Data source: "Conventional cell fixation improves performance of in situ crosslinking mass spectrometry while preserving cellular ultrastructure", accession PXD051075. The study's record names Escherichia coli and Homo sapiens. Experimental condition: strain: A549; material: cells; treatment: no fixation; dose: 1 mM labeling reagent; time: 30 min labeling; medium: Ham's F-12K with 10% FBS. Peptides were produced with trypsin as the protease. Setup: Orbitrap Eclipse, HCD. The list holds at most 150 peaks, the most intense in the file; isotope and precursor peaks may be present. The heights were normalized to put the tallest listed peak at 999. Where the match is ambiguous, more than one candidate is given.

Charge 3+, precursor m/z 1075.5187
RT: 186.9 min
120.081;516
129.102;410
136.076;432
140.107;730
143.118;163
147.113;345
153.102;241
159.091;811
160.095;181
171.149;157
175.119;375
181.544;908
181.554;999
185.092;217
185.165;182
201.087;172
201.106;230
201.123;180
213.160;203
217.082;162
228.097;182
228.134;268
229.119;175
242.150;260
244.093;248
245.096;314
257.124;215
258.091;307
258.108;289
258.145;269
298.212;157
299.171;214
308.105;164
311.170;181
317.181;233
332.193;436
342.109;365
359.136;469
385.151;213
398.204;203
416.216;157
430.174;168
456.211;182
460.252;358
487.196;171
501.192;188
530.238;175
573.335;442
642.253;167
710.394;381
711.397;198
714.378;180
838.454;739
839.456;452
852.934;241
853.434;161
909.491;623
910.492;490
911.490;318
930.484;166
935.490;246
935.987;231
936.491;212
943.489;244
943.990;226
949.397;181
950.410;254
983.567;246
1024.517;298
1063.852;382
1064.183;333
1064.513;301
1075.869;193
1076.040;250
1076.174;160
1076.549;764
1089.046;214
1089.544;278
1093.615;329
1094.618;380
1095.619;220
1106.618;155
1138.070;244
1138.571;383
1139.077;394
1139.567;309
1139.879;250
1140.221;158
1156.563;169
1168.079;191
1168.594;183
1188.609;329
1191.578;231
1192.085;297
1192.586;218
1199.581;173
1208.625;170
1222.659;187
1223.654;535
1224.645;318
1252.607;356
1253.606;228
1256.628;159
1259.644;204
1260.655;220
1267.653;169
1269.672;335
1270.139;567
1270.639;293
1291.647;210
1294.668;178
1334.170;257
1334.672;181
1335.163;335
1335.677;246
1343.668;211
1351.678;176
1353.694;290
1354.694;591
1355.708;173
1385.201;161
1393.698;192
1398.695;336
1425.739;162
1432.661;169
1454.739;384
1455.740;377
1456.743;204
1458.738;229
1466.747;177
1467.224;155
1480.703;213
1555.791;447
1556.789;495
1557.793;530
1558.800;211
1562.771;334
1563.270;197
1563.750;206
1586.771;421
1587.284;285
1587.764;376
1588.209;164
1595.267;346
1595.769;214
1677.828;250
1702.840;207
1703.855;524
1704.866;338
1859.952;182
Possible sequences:
1. WGDAGAEYVVESTGVFTTMEK[+57.0215]AGAHLQGGAK, good, 90%
Formula: C141H214N38O47S; Monoisotopic mass: 3223.5244 Da; Mass error: +3.1 ppm; Share of listed intensity explained: 37%; From protein: Glyceraldehyde-3-phosphate dehydrogenase (GAPDH, P04406); Order taken from the database: W1-D3, E7-V9, S12-T13, G14-V15, G23-A24, G28-A30
Assigned peaks:
147.113  y1
332.193  y4
460.252  y5
573.335  y6
710.394  y7
838.454  y9
909.491  y10
1094.618  y11
1223.654  y12
1354.694  y13
1556.789  y15
1703.855  y16
1859.952  y18
930.484  y18 2+
1024.517  y20 2+
1089.046  y21 2+
1138.571  y22 2+
1334.170  y25 2+
359.136  b3
430.174  b4
487.196  b5
949.397  b9
129.102  y1-H2O
201.123  y2-NH3
258.145  y3-NH3
244.093  internal-GDA
258.108  internal-GAE
299.171  internal-LQG
120.081  imm. F
136.076  imm. Y
159.091  imm. W
160.095  imm. W M+1
711.397  y7 M+1
839.456  y9 M+1
910.492  y10 M+1
911.490  y10 M+2
1089.544  y21 2+ M+1
1095.619  y11 M+1
1139.077  y22 2+ M+1
1334.672  y25 2+ M+1
1335.163  y25 2+ M+2
1355.708  y13 M+1
1557.793  y15 M+1
1558.800  y15 M+2
1704.866  y16 M+1